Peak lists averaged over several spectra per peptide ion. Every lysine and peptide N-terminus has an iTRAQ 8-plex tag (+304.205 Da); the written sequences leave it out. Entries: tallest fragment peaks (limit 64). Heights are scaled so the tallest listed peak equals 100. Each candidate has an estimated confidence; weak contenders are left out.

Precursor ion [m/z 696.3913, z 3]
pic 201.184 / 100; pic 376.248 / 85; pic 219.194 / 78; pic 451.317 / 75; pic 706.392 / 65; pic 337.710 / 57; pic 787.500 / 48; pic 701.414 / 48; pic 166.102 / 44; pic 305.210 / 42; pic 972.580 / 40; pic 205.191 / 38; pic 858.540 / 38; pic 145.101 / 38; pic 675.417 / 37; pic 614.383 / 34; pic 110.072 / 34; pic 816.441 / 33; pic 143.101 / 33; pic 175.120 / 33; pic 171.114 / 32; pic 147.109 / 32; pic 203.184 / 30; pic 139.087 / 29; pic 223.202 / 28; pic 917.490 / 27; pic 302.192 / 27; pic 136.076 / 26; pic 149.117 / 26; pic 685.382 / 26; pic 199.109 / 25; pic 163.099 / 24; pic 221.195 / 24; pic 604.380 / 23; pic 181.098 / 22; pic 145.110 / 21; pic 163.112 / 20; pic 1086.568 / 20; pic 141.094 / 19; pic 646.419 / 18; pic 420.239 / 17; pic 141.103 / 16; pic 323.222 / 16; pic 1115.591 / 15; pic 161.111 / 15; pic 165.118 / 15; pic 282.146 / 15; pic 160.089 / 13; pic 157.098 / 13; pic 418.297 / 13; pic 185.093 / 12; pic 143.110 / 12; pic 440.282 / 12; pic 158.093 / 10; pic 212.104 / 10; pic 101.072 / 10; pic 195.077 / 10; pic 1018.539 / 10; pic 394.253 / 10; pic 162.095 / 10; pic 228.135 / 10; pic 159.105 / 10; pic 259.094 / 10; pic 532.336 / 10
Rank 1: AINALANPTTN(+0.98)SYK, secure
Calculated mass: 2086.1520 Da | Explained intensity: 29% | Organism: Escherichia coli | Residues the ladder does not order: I2-L5
Ion assignments: y1 +K 451.317, y2 +Y 614.383, y3 +S 701.414, y4 +N(+0.98) 816.441, y5 +T 917.490, y6 +T 1018.539, y7 +P 1115.591, b1 +A 376.248, b5 787.500, b6 +A 858.540, b7 +N 972.580, Y immonium 136.076, cleaved tag 305.210

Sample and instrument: The material is from Escherichia coli. Fragmentation was carried out by HCD.